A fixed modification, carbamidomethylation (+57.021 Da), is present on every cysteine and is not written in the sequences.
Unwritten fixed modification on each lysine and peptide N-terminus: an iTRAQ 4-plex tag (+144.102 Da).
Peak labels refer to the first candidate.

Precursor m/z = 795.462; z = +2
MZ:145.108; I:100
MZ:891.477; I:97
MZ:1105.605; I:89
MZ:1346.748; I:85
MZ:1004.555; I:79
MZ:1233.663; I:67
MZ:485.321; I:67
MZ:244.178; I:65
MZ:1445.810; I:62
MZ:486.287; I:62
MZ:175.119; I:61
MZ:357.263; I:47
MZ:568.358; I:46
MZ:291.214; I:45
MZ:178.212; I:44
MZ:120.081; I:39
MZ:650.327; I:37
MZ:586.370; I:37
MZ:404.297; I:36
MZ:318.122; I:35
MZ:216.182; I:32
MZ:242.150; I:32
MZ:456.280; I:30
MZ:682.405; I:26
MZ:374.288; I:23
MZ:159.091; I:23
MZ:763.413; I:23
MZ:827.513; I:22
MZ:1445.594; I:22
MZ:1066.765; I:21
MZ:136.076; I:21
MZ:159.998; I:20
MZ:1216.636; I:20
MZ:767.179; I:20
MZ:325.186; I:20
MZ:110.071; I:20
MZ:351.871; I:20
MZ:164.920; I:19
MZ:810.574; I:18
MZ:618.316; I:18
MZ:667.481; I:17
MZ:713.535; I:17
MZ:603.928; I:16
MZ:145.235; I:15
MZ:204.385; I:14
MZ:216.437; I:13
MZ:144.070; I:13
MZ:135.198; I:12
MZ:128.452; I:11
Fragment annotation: 145.11 tag ion | 175.12 y1 | 216.18 a1 | 242.15 LQ internal | 244.18 b1 | 318.12 y2-17 | 357.26 b2 | 456.28 LQTL internal | 485.32 b3 | 568.36 b4-18 | 586.37 b4 | 650.33 y5 | 763.41 y6 | 827.51 b7 | 891.48 y8 | 1004.56 y9 | 1105.61 y10 | 1216.64 y11-17 | 1233.66 y11 | 1346.75 y12
Assignment: VLQTLGALLTTCR, probability 99%
Molecular formula: C66[13C]3H124N19[15N]O20S
Calculated mass: 1588.9092 Da
Bond coverage: 8 of 12
Organism: Mus musculus
Measured neutral mass: 1588.909 Da
Order taken from the database: G6-A7, L9-C12

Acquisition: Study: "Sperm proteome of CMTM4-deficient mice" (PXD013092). Source organism: Mus musculus. Digest: trypsin. These spectra were measured on Q Exactive.